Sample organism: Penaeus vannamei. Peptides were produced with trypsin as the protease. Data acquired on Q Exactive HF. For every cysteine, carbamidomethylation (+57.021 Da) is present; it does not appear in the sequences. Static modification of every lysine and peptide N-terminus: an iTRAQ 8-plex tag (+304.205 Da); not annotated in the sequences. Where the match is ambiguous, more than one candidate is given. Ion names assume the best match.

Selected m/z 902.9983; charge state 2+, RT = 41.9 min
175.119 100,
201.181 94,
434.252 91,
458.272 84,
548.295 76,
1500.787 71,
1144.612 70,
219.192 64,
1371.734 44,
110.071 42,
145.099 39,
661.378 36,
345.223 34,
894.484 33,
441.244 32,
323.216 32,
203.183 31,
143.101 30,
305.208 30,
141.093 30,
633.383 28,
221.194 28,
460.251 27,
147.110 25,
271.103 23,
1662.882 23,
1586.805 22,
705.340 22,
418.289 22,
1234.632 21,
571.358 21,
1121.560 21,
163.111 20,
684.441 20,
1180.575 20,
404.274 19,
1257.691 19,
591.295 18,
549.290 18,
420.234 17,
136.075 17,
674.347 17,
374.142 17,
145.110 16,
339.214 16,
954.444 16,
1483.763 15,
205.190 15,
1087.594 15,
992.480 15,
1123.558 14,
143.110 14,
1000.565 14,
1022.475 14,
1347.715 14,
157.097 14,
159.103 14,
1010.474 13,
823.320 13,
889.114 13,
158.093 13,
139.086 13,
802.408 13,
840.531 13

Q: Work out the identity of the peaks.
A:
175.12 → y1
458.27 → y4
571.36 → y5
684.44 → y6
840.53 → y8
1000.57 → y9
1087.59 → y10
1144.61 → y11
1257.69 → y12
1371.73 → y13
434.25 → b1
548.30 → b2
661.38 → b3
1022.48 → b7
1121.56 → b8
1234.63 → b9
1347.72 → b10
158.09 → y1-NH3
441.24 → y4-NH3
633.38 → a3
894.48 → p-NH3^2
157.10 → GV internal

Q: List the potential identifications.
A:
1. ENIGSCGVLLPSVR 99%

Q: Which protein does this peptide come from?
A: Putative 4-coumarate--CoA ligase 1 (C7M84_022258, A0A3R7Q2U8), residues 76 to 89.

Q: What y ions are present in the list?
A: y1, y4, y5, y6, y8, y9, y10, y11, y12 and y13.

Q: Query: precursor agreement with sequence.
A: From the calculated m/z, 902.9983, an error of 0.0 ppm follows.